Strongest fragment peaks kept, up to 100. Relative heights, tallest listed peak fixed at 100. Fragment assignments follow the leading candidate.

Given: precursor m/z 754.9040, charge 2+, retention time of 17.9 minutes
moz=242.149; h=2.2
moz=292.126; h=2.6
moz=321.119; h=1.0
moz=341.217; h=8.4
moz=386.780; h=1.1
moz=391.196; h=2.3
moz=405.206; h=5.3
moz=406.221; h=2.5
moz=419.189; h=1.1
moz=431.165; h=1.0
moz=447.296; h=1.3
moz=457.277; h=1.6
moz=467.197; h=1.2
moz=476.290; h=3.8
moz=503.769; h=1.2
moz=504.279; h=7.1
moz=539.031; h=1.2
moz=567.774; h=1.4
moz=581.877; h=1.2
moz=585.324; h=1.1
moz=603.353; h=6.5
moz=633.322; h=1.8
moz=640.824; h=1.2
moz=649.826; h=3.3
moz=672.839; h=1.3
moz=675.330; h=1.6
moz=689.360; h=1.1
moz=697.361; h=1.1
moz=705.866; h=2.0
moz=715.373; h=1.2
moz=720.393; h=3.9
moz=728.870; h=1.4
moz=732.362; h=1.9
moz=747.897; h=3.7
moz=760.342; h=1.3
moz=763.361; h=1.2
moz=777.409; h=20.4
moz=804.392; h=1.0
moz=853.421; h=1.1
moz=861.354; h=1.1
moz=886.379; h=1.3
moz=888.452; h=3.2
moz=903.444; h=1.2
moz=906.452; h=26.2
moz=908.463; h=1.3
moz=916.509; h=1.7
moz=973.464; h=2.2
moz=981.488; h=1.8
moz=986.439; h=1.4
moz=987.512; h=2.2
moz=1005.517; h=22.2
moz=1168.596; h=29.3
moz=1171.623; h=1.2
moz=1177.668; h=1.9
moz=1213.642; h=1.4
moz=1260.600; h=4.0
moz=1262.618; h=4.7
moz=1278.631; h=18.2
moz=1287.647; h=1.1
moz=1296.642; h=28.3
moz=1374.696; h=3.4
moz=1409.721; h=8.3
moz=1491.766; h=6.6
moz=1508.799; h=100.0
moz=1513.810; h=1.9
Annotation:
| m/z | ion |
|---|---|
| 242.149 | int LQ |
| 341.217 | b3 |
| 391.196 | int QYV |
| 504.279 | b4 |
| 603.353 | b5 |
| 672.839 | b12-H2O^2 |
| 715.373 | b6-NH3 |
| 720.393 | y6 |
| 777.409 | y7 |
| 888.452 | y8-H2O |
| 903.444 | b8 |
| 906.452 | y8 |
| 987.512 | y9-H2O |
| 1005.517 | y9 |
| 1168.596 | y10 |
| 1278.631 | y11-H2O |
| 1296.642 | y11 |
| 1409.721 | y12 |
| 1508.799 | parent |
Candidate: VLQYVEGNETTKK (confident, 99%)
Formula: C66H109N17O23
Explained intensity: 77%
Observed mass: 1507.793 Da
Residues whose order the peaks leave open: E9-K13

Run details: The sample was obtained from Flavobacterium johnsoniae. enzyme=trypsin. Tandem mass spectra were obtained on timsTOF Pro.